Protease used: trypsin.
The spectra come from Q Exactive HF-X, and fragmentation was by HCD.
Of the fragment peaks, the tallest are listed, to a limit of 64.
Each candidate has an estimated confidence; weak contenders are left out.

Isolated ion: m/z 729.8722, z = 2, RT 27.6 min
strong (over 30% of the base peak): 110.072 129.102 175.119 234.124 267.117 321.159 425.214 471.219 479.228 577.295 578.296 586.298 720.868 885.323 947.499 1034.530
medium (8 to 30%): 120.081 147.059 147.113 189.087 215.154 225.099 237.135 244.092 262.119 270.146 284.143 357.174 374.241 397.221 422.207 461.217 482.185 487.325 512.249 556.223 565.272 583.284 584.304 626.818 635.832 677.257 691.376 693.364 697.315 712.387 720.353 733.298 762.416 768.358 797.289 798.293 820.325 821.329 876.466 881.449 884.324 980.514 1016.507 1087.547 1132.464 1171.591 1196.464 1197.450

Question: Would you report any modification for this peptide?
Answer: Yes, record propionamide on C13.

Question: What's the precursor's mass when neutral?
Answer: Take the m/z, subtract 1.00728, multiply what remains by 2, and you get 1457.730 Da.

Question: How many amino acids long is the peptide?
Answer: The peptide has 14 residues.

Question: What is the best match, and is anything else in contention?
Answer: STVHSANALVGTC(+71.04)K
P(correct): 0.90
Not ruled out: nothing close

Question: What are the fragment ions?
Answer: 586.298 (y11^2) | 1034.530 (y10) | 110.072 (H immonium) | 479.228 (y4) | 321.159 (y2) | 720.868 (precursor-18^2) | 947.499 (y9) | 425.214 (b4) | 578.296 (y5) | 129.102 (y1-18) | 577.295 (y11-18^2) | 768.358 (b8) | 397.221 (a4) | 147.113 (y1) | 1171.591 (y11) | 980.514 (b10) | 881.449 (b9) | 512.249 (b5) | 876.466 (y8) | 422.207 (y3) | 225.099 (int HS) | 189.087 (b2) | 270.146 (b3-18) | 691.376 (y6) | 635.832 (y12^2) | 461.217 (y4-18) | 237.135 (int VH) | 583.284 (b6) | 565.272 (b6-18) | 762.416 (y7)

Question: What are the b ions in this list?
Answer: b2, b4, b5, b6, b8, b9 and b10.

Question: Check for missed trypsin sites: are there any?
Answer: Zero.